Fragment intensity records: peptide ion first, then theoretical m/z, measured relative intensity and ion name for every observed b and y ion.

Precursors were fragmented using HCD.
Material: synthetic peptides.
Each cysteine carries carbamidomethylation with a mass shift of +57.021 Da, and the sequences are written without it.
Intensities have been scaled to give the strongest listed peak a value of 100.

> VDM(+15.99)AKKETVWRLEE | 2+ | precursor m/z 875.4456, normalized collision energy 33
215.103=14 b2
362.138=38 b3
433.175=15 b4
546.288=16 y4
561.270=3 b5
595.314=8 y9^2
659.362=15 y10^2
680.856=7 b11^2
689.365=6 b6
694.880=18 y11^2
732.367=34 y5
737.398=14 b12^2
768.398=32 y12^2
801.919=10 b13^2
818.408=7 b7
825.911=13 y13^2
831.436=22 y6
932.484=54 y7
1061.526=88 y8
1189.621=100 y9
1317.716=29 y10
1388.753=11 y11

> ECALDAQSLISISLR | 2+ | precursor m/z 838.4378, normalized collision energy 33
175.119=24 y1
288.203=8 y2
290.081=41 b2
361.118=58 b3
375.235=47 y3
474.202=6 b4
488.319=14 y4
575.351=77 y5
589.229=6 b5
660.266=5 b6
688.435=44 y6
788.324=2 b7
801.519=30 y7
875.356=2 b8
888.551=85 y8
988.440=1 b9
1016.610=63 y9
1087.647=73 y10
1101.525=1 b10
1202.674=100 y11
1315.758=34 y12
1386.795=31 y13

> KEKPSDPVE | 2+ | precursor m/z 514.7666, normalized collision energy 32
148.060=34 y1
247.129=17 y2
344.182=50 y3
386.240=22 b3
391.706=100 b7^2
441.240=71 b8^2
643.293=17 y6
685.352=84 b6
782.404=24 b7
881.473=31 b8
900.431=15 y8

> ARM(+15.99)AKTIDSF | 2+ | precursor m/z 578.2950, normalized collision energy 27
166.086=18 y1
228.146=4 b2
253.118=29 y2
338.184=6 b6^2
368.145=12 y3
375.181=3 b3
394.726=18 b7^2
446.218=8 b4
452.239=100 b8^2
481.229=5 y4
495.755=47 b9^2
542.776=1 y9^2
574.313=28 b5
582.277=7 y5
675.361=11 b6
710.372=3 y6
781.409=1 y7
788.445=28 b7
903.472=15 b8
928.444=3 y8

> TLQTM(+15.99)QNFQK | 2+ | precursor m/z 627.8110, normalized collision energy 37
147.113=83 y1
215.139=100 b2
275.171=51 y2
343.198=21 b3
422.240=76 y3
536.283=74 y4
664.341=57 y5
811.377=30 y6
912.424=83 y7
1040.483=31 y8

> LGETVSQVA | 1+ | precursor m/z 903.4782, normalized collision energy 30
171.113=34 b2
300.155=55 b3
401.203=100 b4
500.271=56 b5
587.304=28 b6
715.362=49 b7
814.430=42 b8

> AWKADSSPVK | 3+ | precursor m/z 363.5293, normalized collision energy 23
147.113=21 y1
172.121=13 y3^2
215.637=3 y4^2
246.181=6 y2
258.124=12 b2
286.645=5 b5^2
330.161=2 b6^2
343.234=45 y3
373.677=2 b7^2
386.219=3 b3
416.232=60 y8^2
430.266=10 y4
457.256=2 b4
509.272=100 y9^2
517.298=13 y5
572.283=4 b5
632.325=9 y6
659.315=7 b6
703.362=43 y7
746.347=5 b7
831.457=6 y8